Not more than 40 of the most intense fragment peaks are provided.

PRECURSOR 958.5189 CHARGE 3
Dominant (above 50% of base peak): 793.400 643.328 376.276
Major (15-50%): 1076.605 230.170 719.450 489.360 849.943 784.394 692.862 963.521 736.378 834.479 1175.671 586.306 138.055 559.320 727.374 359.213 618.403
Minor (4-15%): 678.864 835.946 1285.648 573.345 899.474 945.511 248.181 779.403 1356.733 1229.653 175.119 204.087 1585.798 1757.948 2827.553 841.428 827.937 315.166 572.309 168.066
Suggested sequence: [+229.1629]-WRVENQENVSNLVIEDTELK[+229.1629]
Est. probability: 99%
Monoisotopic mass: 2872.5336 Da | Mass error: +0.4 ppm | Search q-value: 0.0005 | Protein match: Adenylyl cyclase-associated protein 1 (CAP1, Q01518) | Location: 329-348 | Taxon: Homo sapiens | Neutral mass: 2872.535 Da
Peak labels:
- cleaved tag, 230.170
- internal-SNL, 315.166
- y(1), 376.276
- y(2), 489.360
- b(7)++, 586.306
- y(3), 618.403
- b(8)++, 643.328
- b(9)++, 692.862
- y(4), 719.450
- b(10)-H2O++, 727.374
- b(10)++, 736.378
- b(11)-H2O++, 784.394
- b(11)++, 793.400
- y(5), 834.479
- b(12)-NH3++, 841.428
- b(12)++, 849.943
- b(13)++, 899.474
- y(6)-H2O, 945.511
- y(6), 963.521
- y(7), 1076.605
- y(8), 1175.671
- y(19)++, 1229.653
- b(8), 1285.648
- b(11), 1585.798

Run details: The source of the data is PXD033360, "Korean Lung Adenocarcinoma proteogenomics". organism=Homo sapiens. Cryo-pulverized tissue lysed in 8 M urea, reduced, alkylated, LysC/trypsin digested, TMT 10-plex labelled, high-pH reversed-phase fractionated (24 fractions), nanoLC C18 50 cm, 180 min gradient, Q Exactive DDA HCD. Conditions of this sample: material: lung tissue; clinical group: never-smoker lung adenocarcinoma without EGFR or ALK alteration; extract: tryptic peptides, high-pH reversed-phase fraction, global proteome; fraction: 7. Enzyme used for proteolysis: trypsin. Tandem mass spectra were obtained on Q Exactive by means of HCD fragmentation.